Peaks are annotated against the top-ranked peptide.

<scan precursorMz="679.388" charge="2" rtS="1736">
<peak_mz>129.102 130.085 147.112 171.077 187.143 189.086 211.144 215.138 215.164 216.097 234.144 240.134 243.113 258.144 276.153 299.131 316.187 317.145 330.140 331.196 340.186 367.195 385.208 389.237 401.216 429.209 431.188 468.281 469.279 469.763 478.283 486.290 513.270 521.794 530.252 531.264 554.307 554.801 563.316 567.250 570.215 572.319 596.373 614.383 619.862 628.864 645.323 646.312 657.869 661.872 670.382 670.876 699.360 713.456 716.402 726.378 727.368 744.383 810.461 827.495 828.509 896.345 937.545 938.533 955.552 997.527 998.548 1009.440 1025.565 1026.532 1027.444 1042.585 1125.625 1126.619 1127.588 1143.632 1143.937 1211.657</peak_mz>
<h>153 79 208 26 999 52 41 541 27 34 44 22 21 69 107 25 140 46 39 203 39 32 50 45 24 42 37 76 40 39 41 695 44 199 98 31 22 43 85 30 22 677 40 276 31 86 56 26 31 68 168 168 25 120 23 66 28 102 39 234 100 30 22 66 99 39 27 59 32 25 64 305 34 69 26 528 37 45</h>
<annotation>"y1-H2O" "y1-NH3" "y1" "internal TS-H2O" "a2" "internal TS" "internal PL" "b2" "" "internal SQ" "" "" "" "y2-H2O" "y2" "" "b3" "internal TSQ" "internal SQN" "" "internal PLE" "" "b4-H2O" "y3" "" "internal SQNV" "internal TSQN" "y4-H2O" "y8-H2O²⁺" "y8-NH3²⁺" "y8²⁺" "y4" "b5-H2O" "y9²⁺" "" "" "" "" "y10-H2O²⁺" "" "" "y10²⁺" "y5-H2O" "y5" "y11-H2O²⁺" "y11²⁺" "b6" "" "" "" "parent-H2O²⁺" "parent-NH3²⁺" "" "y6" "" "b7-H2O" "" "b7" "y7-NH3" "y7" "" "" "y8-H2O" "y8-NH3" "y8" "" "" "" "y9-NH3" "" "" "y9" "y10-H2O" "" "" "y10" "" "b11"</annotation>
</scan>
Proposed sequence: TLTSQNVKPLEK
Estimated probability: 99%
Mods: none | Calculated mass: 1356.7613 Da | Cleavages seen: 11 of 11 | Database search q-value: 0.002 | Source protein: Small ribosomal subunit protein uS10 (rps-20, Q8WQA8) | Position in protein: 22-33 | Species: Caenorhabditis elegans | Order taken from the database: none

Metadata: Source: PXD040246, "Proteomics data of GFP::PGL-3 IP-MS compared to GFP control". Biological source: Caenorhabditis elegans. The sample: material: embryos; treatment: heat stress (26 °C); extract: GFP-Trap immunoprecipitation. enzyme=trypsin. Which instrument and fragmentation? Orbitrap Exploris 480 and HCD.